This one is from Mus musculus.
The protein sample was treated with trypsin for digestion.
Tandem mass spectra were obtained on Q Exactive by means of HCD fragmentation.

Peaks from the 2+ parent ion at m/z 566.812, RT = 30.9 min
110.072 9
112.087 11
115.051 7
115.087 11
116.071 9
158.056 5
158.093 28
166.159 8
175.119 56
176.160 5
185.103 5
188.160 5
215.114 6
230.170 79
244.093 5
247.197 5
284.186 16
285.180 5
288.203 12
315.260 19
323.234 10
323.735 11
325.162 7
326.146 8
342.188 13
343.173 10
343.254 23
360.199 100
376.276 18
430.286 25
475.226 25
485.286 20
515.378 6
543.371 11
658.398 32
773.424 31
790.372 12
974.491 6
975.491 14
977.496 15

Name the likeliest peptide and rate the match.
[+229.1629]-LSIDDQGR
Match confidence: 99%

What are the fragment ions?
175.119: y1 +R; 360.199: y3 +QG; 475.226: y4 +D; 790.372: y7 +SID; 343.254: b1 +[+229.1629]-L; 430.286: b2 +S; 543.371: b3 +I; 658.398: b4 +D; 773.424: b5 +D; 158.093: y1-NH3; 215.114: y2-NH3; 342.188: y3-H2O; 343.173: y3-NH3; 315.260: a1; 515.378: a3; 244.093: internal-DQ; 112.087: R-NH3 immonium; 230.170: intact tag

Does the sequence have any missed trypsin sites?
It has none.

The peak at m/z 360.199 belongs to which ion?
The peak at m/z 360.199 is assigned to y3, which represents the last 3 residues (QGR), charge 1+.

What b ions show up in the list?
b1, b2, b3, b4 and b5.